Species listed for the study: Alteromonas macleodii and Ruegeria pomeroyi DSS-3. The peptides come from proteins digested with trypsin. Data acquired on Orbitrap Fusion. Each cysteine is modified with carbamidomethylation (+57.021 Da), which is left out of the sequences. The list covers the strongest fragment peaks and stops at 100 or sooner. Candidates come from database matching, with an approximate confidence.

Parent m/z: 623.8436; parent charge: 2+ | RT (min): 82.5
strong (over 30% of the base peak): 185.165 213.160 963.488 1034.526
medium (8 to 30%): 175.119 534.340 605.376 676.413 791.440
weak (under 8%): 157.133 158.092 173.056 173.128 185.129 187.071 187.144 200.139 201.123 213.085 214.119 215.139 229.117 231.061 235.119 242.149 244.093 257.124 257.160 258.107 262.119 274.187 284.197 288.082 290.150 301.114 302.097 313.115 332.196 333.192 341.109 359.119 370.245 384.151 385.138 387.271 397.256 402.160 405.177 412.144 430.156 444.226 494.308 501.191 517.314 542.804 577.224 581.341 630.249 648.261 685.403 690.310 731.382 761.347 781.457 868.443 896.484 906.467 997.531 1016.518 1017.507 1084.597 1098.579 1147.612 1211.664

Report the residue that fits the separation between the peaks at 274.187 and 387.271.
That is a gap of 113.084, so it matches leucine or isoleucine (L/I) (residue mass 113.084).

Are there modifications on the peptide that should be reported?
None to report.

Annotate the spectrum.
175.12 y1 | 274.19 y2 | 387.27 y3 | 534.34 y4 | 605.38 y5 | 676.41 y6 | 791.44 y7 | 906.47 y8 | 963.49 y9 | 1034.53 y10 | 1147.61 y11 | 213.16 b2 | 284.20 b3 | 158.09 y1-NH3 | 257.16 y2-NH3 | 370.25 y3-NH3 | 517.31 y4-NH3 | 1016.52 y10-H2O | 1017.51 y10-NH3 | 185.17 a2 | 157.13 internal IA-CO | 173.06 internal GD | 185.13 internal IA | 187.07 internal DA | 231.06 internal DD | 242.15 internal IAG | 244.09 internal AGD | 258.11 internal DAA | 288.08 internal GDD | 290.15 internal AAF | 302.10 internal DDA | 332.20 internal AFI | 359.12 internal AGDD | 405.18 internal DAAF

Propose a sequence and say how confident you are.
1. VIAGDDAAFIVR (0.99)

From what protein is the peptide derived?
PpiC domain-containing protein (SPO2145, Q5LRI3, Ruegeria pomeroyi), residues 542 to 553.

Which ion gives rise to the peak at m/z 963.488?
m/z 963.488 is y9: the last 9 residues (GDDAAFIVR), charge 1+.

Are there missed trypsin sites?
None present.

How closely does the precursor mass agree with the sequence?
From the calculated m/z, 623.8431, an error of +0.7 ppm follows.